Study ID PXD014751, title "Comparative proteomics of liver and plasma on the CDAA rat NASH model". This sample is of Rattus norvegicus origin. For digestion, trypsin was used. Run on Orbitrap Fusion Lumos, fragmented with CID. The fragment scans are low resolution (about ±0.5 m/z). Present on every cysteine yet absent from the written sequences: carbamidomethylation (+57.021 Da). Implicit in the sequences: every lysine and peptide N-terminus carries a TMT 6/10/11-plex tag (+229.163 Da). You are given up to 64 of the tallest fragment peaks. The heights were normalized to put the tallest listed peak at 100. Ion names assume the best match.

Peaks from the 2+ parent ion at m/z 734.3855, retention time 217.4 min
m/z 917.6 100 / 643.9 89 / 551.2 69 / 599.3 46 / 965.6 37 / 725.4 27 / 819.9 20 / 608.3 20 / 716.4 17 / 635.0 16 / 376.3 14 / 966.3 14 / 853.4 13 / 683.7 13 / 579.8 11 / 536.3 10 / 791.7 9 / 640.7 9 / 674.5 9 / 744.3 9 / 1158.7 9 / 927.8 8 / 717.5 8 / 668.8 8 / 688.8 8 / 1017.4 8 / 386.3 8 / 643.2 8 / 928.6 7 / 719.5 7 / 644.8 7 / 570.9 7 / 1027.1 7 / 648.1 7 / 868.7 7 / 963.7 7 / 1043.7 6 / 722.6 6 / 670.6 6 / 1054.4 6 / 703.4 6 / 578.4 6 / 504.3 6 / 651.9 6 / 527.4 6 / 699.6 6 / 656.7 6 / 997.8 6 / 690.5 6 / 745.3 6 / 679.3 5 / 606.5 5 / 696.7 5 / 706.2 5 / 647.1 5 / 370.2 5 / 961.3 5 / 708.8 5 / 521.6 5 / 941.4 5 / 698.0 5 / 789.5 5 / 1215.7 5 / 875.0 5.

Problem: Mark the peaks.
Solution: y6 = 551.2; y7 = 679.3; y9 = 941.4; b3 = 527.4; b4 = 674.5; b5 = 789.5; b6 = 917.6; b9 = 1158.7; b10 = 1215.7; a2 = 386.3; precursor-H2O^2+ = 725.4

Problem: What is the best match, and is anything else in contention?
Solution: LALFDQPGSGAY (almost certain, 99%)